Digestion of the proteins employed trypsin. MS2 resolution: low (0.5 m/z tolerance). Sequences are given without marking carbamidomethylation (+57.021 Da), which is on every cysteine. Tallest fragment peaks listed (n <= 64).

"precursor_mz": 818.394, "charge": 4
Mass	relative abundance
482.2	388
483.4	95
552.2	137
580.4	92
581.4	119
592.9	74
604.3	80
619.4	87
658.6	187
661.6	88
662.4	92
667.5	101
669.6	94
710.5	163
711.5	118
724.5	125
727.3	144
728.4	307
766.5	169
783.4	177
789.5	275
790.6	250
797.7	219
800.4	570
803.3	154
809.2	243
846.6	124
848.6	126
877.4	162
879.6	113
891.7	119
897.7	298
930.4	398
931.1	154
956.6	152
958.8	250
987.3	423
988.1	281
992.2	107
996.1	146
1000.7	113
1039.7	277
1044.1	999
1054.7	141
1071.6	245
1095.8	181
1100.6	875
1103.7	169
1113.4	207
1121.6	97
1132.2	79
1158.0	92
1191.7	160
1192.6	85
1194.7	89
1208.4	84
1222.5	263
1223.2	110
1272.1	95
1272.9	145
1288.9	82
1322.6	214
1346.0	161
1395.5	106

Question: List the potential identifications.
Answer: DTDR[Label:13C(6)15N(4)]DNFLTAEEAK[Label:13C(6)15N(2)]EYGLIDEVM[Oxidation]VPETK[Label:13C(6)15N(2)]
Match confidence: 0.99

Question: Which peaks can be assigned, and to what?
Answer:
482.2  y4
483.4  y4 13C
580.4  b10++
581.4  y5
592.9  y10++
727.3  b6
728.4  y6
877.4  b15++
930.4  b24+++
956.6  y8
958.8  b16++
987.3  b8 or b17++
992.2  y17++
1044.1  b18++
1071.6  y9
1100.6  b19++
1158.0  b20++
1222.5  b21++
1272.1  b22++
1272.9  y22++
1346.0  b23++
1395.5  b24++

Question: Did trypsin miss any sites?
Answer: There are none.

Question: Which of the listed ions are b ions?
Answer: b6, b10, b15, b16, b18, b19, b20, b21, b22, b23 and b24.